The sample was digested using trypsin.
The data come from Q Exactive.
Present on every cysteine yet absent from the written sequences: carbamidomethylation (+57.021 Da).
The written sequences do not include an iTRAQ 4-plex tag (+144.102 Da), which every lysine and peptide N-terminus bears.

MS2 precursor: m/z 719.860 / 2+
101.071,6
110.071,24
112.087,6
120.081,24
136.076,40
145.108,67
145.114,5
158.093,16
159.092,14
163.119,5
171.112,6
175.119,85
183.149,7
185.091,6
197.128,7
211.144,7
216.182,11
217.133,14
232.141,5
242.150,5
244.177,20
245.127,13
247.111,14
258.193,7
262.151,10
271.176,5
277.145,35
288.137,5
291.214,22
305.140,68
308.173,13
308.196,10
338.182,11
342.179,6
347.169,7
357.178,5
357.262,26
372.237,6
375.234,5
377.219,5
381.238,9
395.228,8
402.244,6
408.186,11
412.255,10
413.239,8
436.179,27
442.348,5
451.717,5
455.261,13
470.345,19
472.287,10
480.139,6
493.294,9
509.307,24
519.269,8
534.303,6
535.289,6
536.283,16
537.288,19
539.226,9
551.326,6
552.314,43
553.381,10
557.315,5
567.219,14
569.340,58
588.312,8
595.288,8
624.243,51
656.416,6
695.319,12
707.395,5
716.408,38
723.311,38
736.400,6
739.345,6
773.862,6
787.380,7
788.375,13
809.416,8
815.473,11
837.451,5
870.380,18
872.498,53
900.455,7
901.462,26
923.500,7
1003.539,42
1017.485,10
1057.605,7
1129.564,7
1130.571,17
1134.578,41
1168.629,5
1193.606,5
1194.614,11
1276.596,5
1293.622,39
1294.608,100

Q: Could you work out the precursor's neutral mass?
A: Using (m/z − 1.00728) × 2, the mass is 1437.705 Da.

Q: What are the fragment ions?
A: y1 +R at 175.119, y2 +S at 262.151, y3 +I at 375.234, y4 +P at 472.287, y5 +P at 569.340, y6 +F at 716.408, y7 +V at 815.473, y8 +G at 872.498, y9 +M at 1003.539, y10 +M at 1134.578, b1 +C at 305.140, b2 +M at 436.179, b3 +M at 567.219, b4 +G at 624.243, b5 +V at 723.311, b6 +F at 870.380, y1-NH3 at 158.093, y2-NH3 at 245.127, y4-NH3 at 455.261, y5-H2O at 551.326, y5-NH3 at 552.314, a1 at 277.145, a2 at 408.186, a3 at 539.226, a5 at 695.319, PI-CO internal at 183.149, PI internal at 211.144, MGV internal at 288.137, PPI internal at 308.196, FPP internal at 342.179, PPIS internal at 395.228, imm R-NH3 at 112.087, imm F at 120.081, whole tag at 145.108

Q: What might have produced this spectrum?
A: CMMGVFPPISR [0.99]

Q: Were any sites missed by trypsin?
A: The peptide contains none.

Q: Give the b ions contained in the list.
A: b1, b2, b3, b4, b5 and b6.